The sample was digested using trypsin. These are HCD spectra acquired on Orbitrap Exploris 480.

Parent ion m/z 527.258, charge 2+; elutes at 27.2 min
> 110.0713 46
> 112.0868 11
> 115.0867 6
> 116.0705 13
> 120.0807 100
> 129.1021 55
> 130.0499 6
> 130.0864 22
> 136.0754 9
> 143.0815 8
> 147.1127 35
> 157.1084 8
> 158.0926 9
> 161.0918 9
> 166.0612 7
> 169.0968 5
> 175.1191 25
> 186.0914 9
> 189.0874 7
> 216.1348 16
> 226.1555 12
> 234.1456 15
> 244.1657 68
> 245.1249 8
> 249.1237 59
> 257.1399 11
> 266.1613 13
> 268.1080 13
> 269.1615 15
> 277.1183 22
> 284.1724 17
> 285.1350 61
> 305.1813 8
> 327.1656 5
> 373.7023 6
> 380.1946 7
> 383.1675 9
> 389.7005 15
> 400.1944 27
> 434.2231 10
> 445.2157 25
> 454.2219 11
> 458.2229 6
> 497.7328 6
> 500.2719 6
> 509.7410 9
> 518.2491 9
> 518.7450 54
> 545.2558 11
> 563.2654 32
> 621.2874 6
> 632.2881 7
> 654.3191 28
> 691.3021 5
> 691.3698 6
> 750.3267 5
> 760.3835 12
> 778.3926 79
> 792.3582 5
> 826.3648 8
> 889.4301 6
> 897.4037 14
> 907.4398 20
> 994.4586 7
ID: RAGDYQTSR - almost certain
PTMs: none
Share of listed intensity explained: 23%
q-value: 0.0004
Residues the ladder does not order: G3-D4
Peak labels:
> 110.0713 46 [?]
> 112.0868 11 [Imm-R-NH3]
> 115.0867 6 [?]
> 116.0705 13 [?]
> 120.0807 100 [?]
> 129.1021 55 [?]
> 130.0499 6 [?]
> 130.0864 22 [?]
> 136.0754 9 [Imm-Y]
> 143.0815 8 [?]
> 147.1127 35 [?]
> 157.1084 8 [y1-H2O]
> 158.0926 9 [y1-NH3]
> 161.0918 9 [?]
> 166.0612 7 [?]
> 169.0968 5 [?]
> 175.1191 25 [y1]
> 186.0914 9 [?]
> 189.0874 7 [?]
> 216.1348 16 [?]
> 226.1555 12 [?]
> 234.1456 15 [?]
> 244.1657 68 [?]
> 245.1249 8 [y2-NH3]
> 249.1237 59 [?]
> 257.1399 11 [?]
> 266.1613 13 [?]
> 268.1080 13 [?]
> 269.1615 15 [?]
> 277.1183 22 [?]
> 284.1724 17 [?]
> 285.1350 61 [?]
> 305.1813 8 [?]
> 327.1656 5 [?]
> 373.7023 6 [?]
> 380.1946 7 [?]
> 383.1675 9 [b4-NH3]
> 389.7005 15 [?]
> 400.1944 27 [b4]
> 434.2231 10 [?]
> 445.2157 25 [?]
> 454.2219 11 [?]
> 458.2229 6 [?]
> 497.7328 6 [?]
> 500.2719 6 [?]
> 509.7410 9 [?]
> 518.2491 9 [parent-H2O²⁺]
> 518.7450 54 [parent-NH3²⁺]
> 545.2558 11 [b5-H2O]
> 563.2654 32 [b5]
> 621.2874 6 [?]
> 632.2881 7 [?]
> 654.3191 28 [y5]
> 691.3021 5 [b6]
> 691.3698 6 [?]
> 750.3267 5 [?]
> 760.3835 12 [?]
> 778.3926 79 [?]
> 792.3582 5 [b7]
> 826.3648 8 [y7]
> 889.4301 6 [?]
> 897.4037 14 [y8]
> 907.4398 20 [?]
> 994.4586 7 [?]